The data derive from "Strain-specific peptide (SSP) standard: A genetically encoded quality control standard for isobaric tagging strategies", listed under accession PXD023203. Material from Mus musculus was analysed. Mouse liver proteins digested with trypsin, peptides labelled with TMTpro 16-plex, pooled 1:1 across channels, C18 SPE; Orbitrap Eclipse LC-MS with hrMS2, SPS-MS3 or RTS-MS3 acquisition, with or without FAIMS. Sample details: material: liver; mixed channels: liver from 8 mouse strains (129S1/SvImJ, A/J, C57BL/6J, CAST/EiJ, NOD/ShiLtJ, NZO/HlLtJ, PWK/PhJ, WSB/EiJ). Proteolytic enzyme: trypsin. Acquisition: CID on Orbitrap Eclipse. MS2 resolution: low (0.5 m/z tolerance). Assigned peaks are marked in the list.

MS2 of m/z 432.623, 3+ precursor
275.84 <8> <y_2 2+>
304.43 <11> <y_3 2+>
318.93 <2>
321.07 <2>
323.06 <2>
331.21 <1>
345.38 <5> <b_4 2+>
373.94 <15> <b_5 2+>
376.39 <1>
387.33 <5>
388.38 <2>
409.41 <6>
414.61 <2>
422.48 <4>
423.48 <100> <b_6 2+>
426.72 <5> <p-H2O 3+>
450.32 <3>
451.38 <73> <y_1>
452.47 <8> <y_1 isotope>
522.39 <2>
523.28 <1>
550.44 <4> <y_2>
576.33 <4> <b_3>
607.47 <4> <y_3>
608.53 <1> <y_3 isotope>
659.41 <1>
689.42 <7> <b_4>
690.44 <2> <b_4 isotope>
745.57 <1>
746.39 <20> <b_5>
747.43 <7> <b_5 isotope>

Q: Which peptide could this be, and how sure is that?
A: (+304.21)-ITGLGVK(+304.21)
Confidence: very likely

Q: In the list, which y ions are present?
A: y1, y2 and y3.

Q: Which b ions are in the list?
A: b3, b4, b5 and b6.

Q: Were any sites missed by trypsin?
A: There are none.

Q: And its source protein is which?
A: Regucalcin (Rgn, Q64374), residues 284 to 290.